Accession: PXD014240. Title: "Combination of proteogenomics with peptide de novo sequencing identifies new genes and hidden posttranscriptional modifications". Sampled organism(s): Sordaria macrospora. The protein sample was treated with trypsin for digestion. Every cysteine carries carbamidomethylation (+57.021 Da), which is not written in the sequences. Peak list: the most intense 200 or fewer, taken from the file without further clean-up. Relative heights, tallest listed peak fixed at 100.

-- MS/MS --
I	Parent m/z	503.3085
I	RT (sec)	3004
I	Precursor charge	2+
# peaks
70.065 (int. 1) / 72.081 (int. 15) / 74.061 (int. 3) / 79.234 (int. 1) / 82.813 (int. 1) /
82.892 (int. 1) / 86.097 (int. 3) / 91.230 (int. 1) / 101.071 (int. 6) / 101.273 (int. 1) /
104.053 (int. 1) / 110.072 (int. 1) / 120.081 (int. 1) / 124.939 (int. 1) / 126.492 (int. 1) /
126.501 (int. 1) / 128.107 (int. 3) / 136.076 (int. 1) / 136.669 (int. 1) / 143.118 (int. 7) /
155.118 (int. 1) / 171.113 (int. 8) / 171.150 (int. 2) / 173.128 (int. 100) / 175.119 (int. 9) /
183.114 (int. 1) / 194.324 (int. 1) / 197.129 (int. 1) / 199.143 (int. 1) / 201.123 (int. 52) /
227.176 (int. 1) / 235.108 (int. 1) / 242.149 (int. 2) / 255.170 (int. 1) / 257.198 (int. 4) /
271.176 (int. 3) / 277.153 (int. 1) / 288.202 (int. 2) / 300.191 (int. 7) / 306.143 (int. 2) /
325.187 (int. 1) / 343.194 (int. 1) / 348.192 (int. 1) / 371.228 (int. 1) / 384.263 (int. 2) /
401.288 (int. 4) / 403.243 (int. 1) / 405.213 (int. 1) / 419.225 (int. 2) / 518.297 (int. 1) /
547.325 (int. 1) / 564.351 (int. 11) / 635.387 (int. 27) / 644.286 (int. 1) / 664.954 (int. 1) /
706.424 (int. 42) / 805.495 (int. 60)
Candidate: TVVAAYLIR
Match confidence: firm
Monoisotopic mass: 1004.6019 Da | Share of listed intensity explained: 94% | Bond coverage: 7 of 8 | Protein's organism: Sordaria macrospora
Assigned peaks:
y1+ 175.119
y2+ 288.202
y3+ 401.288
y4+ 564.351
y5+ 635.387
y6+ 706.424
y7+ 805.495
b2+ 201.123
b3+ 300.191
b4+ 371.228
y2-NH3+ 271.176
y3-NH3+ 384.263
y4-NH3+ 547.325
b2-H2O+ 183.114
a1+ 74.061
a2+ 173.128
int VA-CO 143.118
int VA 171.113
int VV-CO 171.150
int VV 199.143
int LI 227.176
int AY 235.108
int VAA 242.149
int YL 277.153
int AAY 306.143
int AYL 348.192
int VAAY 405.213
int AAYL 419.225
V immonium 72.081
L/I immonium 86.097
Y immonium 136.076